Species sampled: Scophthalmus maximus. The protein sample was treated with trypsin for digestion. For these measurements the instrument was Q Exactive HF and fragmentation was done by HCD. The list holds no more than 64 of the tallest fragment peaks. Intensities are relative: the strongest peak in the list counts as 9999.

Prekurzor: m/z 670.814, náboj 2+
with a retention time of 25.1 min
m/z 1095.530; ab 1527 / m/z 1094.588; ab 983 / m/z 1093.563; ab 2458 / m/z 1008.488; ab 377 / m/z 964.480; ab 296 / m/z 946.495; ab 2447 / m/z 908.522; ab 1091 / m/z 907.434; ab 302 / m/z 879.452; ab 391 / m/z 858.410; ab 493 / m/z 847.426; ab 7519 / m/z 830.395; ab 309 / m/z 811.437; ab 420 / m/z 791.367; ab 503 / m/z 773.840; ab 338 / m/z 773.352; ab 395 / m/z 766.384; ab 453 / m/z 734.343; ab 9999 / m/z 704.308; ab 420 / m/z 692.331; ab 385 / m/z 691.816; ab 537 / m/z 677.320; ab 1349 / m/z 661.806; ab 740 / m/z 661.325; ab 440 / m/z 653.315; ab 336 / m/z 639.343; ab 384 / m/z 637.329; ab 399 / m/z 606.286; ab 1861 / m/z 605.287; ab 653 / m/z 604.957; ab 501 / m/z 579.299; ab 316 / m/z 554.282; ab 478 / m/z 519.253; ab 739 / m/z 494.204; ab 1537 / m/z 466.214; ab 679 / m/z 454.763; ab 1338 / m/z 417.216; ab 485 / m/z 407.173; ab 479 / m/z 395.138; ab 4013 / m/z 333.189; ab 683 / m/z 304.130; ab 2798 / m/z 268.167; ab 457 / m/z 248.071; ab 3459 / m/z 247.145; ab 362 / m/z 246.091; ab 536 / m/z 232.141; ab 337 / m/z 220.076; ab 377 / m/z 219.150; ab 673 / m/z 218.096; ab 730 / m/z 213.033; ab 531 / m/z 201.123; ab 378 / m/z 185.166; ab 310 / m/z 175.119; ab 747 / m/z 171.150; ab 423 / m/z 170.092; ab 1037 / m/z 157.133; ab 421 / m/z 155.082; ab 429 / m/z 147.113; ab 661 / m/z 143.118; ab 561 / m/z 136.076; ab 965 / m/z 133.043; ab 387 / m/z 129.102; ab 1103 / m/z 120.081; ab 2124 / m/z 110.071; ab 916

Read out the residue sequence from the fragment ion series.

Precursor at m/z 670.814 and 2+, hence neutral mass 1339.613 Da.

For the y series, read from the C-terminus and start from water plus a proton (19.018):
y1 175.119: +156.101 = R
y2 232.141: +57.022 = G
y3 333.189: +101.048 = T
y ion 519.253: +186.064 = possibly W, or A + D, or E + G
y ion 606.286: +87.033 = S
y ion 677.320: +71.034 = A
y ion 734.343: +57.023 = G
y ion 847.426: +113.083 = L/I
y ion 946.495: +99.069 = V
y ion 1093.563: +147.068 = F
MH+ exceeds the last y ion by 247.06, corresponding to possibly C(+57.02) + S

b ladder, starting at 1.007 for a proton, read from the N-terminus:
b2 248.071: +247.064 = possibly C(+57.02) + S
b3 395.138: +147.067 = F
b4 494.204: +99.066 = V

Partial sequence: [gap 247.064]FVLGAS[gap 186.064]TGR. I and L are not distinguished.

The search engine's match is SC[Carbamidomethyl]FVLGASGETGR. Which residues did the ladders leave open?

247.064 Da is SC[Carbamidomethyl], whose residues add up to 247.063.
186.064 Da is GE, whose residues add up to 186.064.
Its calculated mass is 1339.619 Da, and the precursor gives 1339.613.

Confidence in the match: high
Labelled peaks: 120.081 [imm. F]; 133.043 [imm. C(cam)]; 175.119 [y1]; 219.150 [internal-FV-CO]; 220.076 [a2]; 232.141 [y2]; 247.145 [internal-FV]; 248.071 [b2]; 333.189 [y3]; 395.138 [b3]; 407.173 [internal-C[Carbamidomethyl]FV]; 466.214 [a4]; 494.204 [b4]; 519.253 [y5]; 606.286 [y6]; 661.806 [parent-H2O^2]; 677.320 [y7]; 734.343 [y8]; 830.395 [y9-NH3]; 847.426 [y9]; 946.495 [y10]; 1093.563 [y11]